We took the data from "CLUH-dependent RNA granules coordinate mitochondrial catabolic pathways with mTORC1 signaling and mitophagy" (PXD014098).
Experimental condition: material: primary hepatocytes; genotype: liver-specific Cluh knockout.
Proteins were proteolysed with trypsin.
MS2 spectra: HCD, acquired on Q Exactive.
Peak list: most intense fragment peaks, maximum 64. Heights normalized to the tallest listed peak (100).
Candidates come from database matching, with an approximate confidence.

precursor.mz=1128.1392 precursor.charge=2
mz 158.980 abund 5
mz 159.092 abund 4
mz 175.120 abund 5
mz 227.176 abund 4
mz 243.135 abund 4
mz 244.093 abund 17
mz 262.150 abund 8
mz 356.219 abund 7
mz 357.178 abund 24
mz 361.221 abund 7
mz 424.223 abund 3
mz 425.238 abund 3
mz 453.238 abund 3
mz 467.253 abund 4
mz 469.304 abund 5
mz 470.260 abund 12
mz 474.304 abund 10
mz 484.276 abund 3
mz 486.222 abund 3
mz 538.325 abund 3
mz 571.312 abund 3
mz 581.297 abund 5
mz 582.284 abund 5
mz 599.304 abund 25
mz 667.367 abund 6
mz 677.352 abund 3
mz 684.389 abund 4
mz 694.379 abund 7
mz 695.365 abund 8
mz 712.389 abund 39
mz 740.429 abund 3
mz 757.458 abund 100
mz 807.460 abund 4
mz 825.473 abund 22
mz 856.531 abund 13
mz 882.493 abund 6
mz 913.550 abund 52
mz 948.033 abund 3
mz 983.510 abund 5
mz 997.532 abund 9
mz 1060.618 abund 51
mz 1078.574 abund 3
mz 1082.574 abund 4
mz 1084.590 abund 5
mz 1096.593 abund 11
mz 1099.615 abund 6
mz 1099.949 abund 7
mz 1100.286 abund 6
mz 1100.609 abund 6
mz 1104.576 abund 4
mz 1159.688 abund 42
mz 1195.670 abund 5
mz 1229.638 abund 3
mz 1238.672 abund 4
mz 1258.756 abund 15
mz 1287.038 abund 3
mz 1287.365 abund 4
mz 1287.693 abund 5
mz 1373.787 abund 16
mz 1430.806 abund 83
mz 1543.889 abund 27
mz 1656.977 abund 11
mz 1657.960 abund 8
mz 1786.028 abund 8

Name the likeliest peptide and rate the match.
DQLLELIGDVVFGVPSVIVSR [0.99]

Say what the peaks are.
175.120: y1
262.150: y2
361.221: y3
474.304: y4
757.458: y7
856.531: y8
913.550: y9
1060.618: y10
1159.688: y11
1258.756: y12
1373.787: y13
1430.806: y14
1543.889: y15
1656.977: y16
1786.028: y17
244.093: b2
357.178: b3
470.260: b4
599.304: b5
712.389: b6
825.473: b7
882.493: b8
997.532: b9
1096.593: b10
1195.670: b11
740.429: y7-NH3
453.238: b4-NH3
581.297: b5-H2O
582.284: b5-NH3
694.379: b6-H2O
695.365: b6-NH3
807.460: b7-H2O
1078.574: b10-H2O
571.312: a5
227.176: internal LL
243.135: internal LE
356.219: internal LLE
469.304: internal LLEL
484.276: internal QLLE

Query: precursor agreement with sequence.
Calculated m/z: 1128.1359; error: +2.9 ppm.

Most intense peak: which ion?
The peak at m/z 757.458 is assigned to y7, which represents the last 7 residues (PSVIVSR), charge 1+.

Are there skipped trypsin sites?
It has none.

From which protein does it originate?
Carboxylesterase 1E (Ces1e, Q64176), residues 414 to 434.